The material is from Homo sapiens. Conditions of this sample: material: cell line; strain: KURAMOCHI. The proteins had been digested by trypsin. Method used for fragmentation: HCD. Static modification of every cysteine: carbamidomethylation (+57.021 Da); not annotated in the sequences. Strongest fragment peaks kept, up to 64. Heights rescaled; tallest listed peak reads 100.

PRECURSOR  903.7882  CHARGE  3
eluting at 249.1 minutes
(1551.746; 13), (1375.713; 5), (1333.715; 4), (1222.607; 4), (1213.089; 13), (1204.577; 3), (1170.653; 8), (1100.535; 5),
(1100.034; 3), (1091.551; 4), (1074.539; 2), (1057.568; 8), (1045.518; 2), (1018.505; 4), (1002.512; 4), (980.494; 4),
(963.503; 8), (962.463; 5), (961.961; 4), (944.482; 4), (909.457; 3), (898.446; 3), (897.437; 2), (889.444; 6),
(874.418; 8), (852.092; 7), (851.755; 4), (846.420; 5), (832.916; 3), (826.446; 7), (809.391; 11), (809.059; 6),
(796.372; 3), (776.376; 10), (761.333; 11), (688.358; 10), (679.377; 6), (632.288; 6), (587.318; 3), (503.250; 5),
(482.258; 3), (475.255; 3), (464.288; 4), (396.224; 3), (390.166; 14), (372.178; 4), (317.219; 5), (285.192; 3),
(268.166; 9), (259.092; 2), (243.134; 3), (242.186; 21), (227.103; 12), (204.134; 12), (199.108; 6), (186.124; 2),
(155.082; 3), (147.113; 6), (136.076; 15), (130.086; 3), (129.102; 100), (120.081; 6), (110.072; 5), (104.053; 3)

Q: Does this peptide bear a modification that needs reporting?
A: Yes. Modification entry: carbamylation on the N-terminus.

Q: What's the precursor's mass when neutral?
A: The m/z less the proton mass (1.00728), all multiplied by 3, is 2708.343 Da.

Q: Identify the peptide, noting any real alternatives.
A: (+43.01)-LKPEYLEELPTMMQHFSQFLGK, 99%

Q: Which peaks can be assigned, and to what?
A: 104.053 [imm M], 110.072 [imm H], 120.081 [imm F], 129.102 [a1+], 130.086 [y1-NH3+], 136.076 [imm Y], 147.113 [y1+], 186.124 [y2-H2O+], 199.108 [int. PT], 204.134 [y2+], 227.103 [int. PE], 243.134 [int. LE], 259.092 [int. EE], 268.166 [b2-NH3+], 285.192 [b2+], 317.219 [y3+], 372.178 [int. LEE], 390.166 [int. PEY], 464.288 [y4+], 482.258 [y8++], 503.250 [int. PEYL], 632.288 [int. PEYLE], 679.377 [y6+], 761.333 [int. PEYLEE], 776.376 [y13++], 809.059 [y20+++], 809.391 [y20+++ isotope], 826.446 [y7+], 832.916 [y14++], 851.755 [y21+++], 852.092 [y21+++ isotope], 897.437 [y15++], 961.961 [y16++], 962.463 [y16++ isotope], 963.503 [y8+], 1018.505 [y17++], 1045.518 [b8+], 1074.539 [y9-NH3+], 1100.034 [y18++], 1100.535 [y18++ isotope], 1213.089 [y20++], 1222.607 [y10+], 1551.746 [y13+]